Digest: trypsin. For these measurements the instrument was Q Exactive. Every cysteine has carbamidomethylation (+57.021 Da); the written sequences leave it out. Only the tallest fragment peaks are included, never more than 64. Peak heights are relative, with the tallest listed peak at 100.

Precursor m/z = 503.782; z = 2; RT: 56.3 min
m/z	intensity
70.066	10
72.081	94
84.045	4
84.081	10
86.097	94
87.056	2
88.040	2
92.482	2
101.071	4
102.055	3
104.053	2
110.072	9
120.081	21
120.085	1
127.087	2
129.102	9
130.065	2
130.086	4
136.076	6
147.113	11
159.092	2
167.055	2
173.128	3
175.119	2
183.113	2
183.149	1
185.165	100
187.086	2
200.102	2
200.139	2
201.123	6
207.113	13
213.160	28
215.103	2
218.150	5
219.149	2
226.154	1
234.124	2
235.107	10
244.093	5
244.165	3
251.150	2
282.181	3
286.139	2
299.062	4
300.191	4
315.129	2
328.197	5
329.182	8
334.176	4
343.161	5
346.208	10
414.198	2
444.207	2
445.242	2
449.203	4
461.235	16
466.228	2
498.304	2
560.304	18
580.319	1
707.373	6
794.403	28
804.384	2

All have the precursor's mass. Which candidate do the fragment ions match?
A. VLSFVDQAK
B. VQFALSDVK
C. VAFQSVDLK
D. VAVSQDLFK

Choose A, VLSFVDQAK.

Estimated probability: 0.99
Marked peaks: 147.113 y1, 218.150 y2, 346.208 y3, 461.235 y4, 560.304 y5, 707.373 y6, 794.403 y7, 213.160 b2, 300.191 b3, 129.102 y1-H2O, 130.086 y1-NH3, 200.139 y2-H2O, 201.123 y2-NH3, 328.197 y3-H2O, 329.182 y3-NH3, 444.207 y4-NH3, 445.242 y8-H2O²⁺, 282.181 b3-H2O, 185.165 a2, 200.102 int(QA), 207.113 int(SF-CO), 215.103 int(VD), 235.107 int(SF), 244.093 int(DQ), 315.129 int(DQA), 334.176 int(SFV), 343.161 int(VDQ), 414.198 int(VDQA), 449.203 int(SFVD), 72.081 immonium V, 84.045 immonium Q-NH3, 84.081 immonium K-NH3, 86.097 immonium L/I, 88.040 immonium D, 101.071 immonium Q, 120.081 immonium F